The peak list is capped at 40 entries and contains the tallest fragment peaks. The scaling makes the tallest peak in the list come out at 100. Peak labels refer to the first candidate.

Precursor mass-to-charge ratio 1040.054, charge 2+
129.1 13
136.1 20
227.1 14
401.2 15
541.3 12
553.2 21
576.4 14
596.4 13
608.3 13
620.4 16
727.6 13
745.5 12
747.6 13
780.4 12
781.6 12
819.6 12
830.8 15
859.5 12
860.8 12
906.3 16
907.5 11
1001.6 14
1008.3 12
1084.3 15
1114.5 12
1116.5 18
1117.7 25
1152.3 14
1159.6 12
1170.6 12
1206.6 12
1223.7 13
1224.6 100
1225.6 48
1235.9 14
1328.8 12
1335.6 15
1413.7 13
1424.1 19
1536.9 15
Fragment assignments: 129.1 [y1-H2O]; 227.1 [b2]; 727.6 [b7]; 1206.6 [y11-H2O]; 1224.6 [y11]; 1225.6 [y11 isotope]; 1536.9 [y14]
Putative peptide: LLTQSLAQPTSFTQDTLSK
Conf.: highly likely
Not ruled out: n/a
Modified residues: none; Matched intensity: 31%; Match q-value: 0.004

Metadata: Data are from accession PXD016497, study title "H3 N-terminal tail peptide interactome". Biological source: Xenopus laevis. Recorded for this sample: material: egg extract; extract: biotinylated H3.3 N-terminal tail peptide pull-down, streptavidin beads. Proteolytic enzyme: trypsin. How were the spectra acquired? On Orbitrap Fusion, using HCD. MS2 resolution: low (0.5 m/z tolerance).